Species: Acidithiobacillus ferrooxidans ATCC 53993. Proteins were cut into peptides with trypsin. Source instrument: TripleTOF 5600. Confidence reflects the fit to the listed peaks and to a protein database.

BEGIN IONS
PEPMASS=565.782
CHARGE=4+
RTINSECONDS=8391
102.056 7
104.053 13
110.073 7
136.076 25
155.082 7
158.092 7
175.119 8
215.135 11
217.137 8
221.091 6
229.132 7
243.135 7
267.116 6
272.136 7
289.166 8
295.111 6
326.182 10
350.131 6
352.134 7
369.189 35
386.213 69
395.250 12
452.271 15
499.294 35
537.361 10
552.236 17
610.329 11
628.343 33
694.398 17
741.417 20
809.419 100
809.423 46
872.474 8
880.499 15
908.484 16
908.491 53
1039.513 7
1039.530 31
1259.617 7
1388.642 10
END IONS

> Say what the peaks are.
386.213 -> y4, 908.491 -> b7, 809.423 -> b6, 369.189 -> y4-NH3, 499.294 -> y5, 628.343 -> y6, 1039.530 -> b8, 136.076 -> Imm-Y, 741.417 -> y7, 694.398 -> b5, 452.271 -> b3, 880.499 -> a7, 104.053 -> Imm-M, 395.250 -> b2, 610.329 -> y6-H2O, 1388.642 -> b11, 175.119 -> y1, 289.166 -> y3, 872.474 -> y8, 272.136 -> y3-NH3, 243.135 -> internal LE, 155.082 -> internal PG, 158.092 -> y1-NH3, 1259.617 -> b10, 110.073 -> Imm-H, 350.131 -> internal YGE, 295.111 -> internal MY, 267.116 -> internal MY-CO, 221.091 -> internal YG

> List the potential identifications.
(itraq4)-IHGLEDVMYGEMLELPGGR
How sure: 0.99

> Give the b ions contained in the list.
b2, b3, b5, b6, b7, b8, b10 and b11.

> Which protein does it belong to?
ATP synthase subunit alpha (atpA, B5ER44), residues 42 to 60.

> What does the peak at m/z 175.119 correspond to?
That's y1 at m/z 175.119, in other words the last residue (R), charge 1+.

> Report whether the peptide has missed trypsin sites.
None present.